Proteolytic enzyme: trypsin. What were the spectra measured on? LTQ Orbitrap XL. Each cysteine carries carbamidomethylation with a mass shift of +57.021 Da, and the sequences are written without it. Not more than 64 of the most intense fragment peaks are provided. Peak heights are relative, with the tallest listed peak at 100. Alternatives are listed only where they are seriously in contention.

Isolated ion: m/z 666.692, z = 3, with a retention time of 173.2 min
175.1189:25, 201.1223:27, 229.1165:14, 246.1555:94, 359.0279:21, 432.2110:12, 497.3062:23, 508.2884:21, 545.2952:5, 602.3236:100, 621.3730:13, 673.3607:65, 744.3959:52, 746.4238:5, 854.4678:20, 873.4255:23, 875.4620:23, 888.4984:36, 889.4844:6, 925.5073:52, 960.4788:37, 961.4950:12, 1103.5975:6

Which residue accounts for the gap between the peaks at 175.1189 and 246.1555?
That is a gap of 71.0366, so it matches alanine (A) (residue mass 71.0371).

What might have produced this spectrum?
1. KDAQVQLAALSEAAGLADAR - 99%

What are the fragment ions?
m/z 175.1189: y1
m/z 246.1555: y2
m/z 545.2952: y5
m/z 602.3236: y6
m/z 673.3607: y7
m/z 744.3959: y8
m/z 873.4255: y9
m/z 960.4788: y10
m/z 854.4678: b8
m/z 925.5073: b9
m/z 201.1223: internal LS

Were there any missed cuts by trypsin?
1, on the C-terminal side of K1.

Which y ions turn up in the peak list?
y1, y2, y5, y6, y7, y8, y9 and y10.